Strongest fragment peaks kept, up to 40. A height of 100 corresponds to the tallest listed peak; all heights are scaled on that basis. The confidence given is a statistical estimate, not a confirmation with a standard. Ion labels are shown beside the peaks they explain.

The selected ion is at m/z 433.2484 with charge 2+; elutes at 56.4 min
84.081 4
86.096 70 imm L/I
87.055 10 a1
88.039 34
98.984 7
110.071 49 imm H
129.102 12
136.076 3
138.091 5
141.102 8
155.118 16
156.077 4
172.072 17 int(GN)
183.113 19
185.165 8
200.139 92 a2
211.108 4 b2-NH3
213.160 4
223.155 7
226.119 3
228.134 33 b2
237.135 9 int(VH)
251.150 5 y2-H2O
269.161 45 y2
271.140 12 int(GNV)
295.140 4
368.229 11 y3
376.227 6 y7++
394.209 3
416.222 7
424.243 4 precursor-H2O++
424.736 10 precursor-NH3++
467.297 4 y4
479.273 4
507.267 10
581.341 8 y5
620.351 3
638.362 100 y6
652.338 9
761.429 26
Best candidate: NLGNVVHI
Assignment confidence: near certain
Also possible: none close
Modified residues: none | Error: +0.6 ppm | Cleavages seen: 6 of 7 | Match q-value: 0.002 | Species: Homo sapiens | Order taken from the database: H7-I8

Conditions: Species of origin: Homo sapiens. Sample conditions: run type: fraction series; strain: SK-N-MC expressing HLA-A*02:01; material: cells; health: Ewing sarcoma; treatment: interferon gamma; dose: 100 IU/mL; time: 24 h; extract: HLA class I peptides (bb7.2 immunoprecipitation); fraction: 10. Enzyme: none (no digestion step). Instrument: Orbitrap Fusion (fragmentation by HCD).